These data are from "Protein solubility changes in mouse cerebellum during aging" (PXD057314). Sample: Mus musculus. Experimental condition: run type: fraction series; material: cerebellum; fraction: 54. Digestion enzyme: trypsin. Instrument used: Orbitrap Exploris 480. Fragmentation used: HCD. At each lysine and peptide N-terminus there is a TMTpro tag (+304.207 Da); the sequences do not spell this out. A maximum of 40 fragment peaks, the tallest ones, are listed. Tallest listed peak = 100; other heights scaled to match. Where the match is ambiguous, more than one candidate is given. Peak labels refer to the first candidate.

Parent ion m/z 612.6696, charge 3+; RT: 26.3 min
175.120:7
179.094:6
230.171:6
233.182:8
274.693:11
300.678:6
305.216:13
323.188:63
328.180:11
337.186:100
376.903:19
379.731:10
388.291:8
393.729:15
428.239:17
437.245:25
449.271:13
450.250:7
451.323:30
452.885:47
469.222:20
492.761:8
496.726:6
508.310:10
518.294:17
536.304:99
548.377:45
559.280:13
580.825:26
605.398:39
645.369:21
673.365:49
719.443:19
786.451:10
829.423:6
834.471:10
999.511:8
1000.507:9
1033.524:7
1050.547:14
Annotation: {"274.69": "y2++", "305.22": "whole tag", "328.18": "b4-H2O++", "337.19": "b4++", "393.73": "b5++", "428.24": "b6-H2O++", "437.25": "b6++", "449.27": "b2", "451.32": "y1", "492.76": "b7-H2O++", "508.31": "a3", "518.29": "b3-H2O", "536.30": "b3", "548.38": "y2", "559.28": "b8++", "605.40": "y3", "645.37": "a4", "673.37": "b4", "719.44": "y4", "786.45": "b5", "834.47": "y5", "1033.52": "y7-NH3", "1050.55": "y7"}
First choice: SGSHLSEDNGPK (near certain, 99%)
Mods: only the fixed ones
Elemental formula: C65[13C]14H128N18[15N]4O27
Monoisotopic mass: 1834.9670 Da
Precursor mass error: +10.8 ppm
Share of listed intensity explained: 70%
Bond coverage: 10 of 11
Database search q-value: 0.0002
From protein: Isoform 2 of Disks large-associated protein 4 (Dlgap4, B1AZP2-2)
Organism: Mus musculus